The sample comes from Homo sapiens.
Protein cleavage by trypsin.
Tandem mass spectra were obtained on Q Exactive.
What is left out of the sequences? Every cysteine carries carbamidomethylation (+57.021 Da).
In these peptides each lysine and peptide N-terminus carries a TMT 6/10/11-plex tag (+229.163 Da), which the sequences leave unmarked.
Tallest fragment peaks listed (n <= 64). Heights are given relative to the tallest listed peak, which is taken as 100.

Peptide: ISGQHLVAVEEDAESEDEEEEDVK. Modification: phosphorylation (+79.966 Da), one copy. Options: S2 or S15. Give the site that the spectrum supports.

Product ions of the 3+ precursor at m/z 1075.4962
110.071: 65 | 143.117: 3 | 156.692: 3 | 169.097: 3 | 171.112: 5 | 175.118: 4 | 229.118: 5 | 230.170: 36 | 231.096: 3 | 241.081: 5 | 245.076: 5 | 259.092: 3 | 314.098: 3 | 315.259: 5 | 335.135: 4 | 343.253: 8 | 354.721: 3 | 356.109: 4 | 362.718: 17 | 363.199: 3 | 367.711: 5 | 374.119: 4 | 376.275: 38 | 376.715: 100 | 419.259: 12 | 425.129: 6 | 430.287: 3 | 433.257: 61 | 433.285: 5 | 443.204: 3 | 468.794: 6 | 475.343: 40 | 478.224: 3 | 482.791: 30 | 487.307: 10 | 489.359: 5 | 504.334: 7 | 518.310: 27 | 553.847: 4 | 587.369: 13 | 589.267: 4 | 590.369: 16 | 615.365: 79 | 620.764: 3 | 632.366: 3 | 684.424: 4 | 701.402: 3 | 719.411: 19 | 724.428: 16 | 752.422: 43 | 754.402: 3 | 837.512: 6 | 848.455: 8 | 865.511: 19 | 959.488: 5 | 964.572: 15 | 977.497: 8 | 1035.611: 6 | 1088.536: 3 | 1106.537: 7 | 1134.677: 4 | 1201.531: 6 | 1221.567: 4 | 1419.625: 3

Site: S15. Peptide: ISGQHLVAVEEDAES(ph)EDEEEEDVK. With the modification on S15 there is a fit to b5++ at 376.715, b6++ at 433.257 and b4 at 615.365; with it on S2 there is not.

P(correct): 0.99
Assignments:
110.071  Imm-H
143.117  int(VA-CO)
171.112  int(VA)
229.118  int(VE)
230.170  whole tag
231.096  int(EE-CO)
241.081  int(EE-H2O)
245.076  int(ED)
259.092  int(EE)
315.259  a1
343.253  b1
356.109  int(EED-H2O)
367.711  b5-H2O++
374.119  int(EED)
376.275  y1
376.715  b5++
430.287  b2
433.257  b6++
475.343  y2
482.791  b7++
487.307  b3
518.310  b8++
587.369  a4
590.369  y3
615.365  b4
632.366  b10++
701.402  y4-H2O
719.411  y4
724.428  a5
752.422  b5
754.402  b12++
837.512  a6
848.455  y5
865.511  b6
959.488  y6-H2O
964.572  b7
977.497  y6
1035.611  b8
1088.536  y7-H2O
1106.537  y7
1134.677  b9
1221.567  y8
1419.625  y10-H3PO4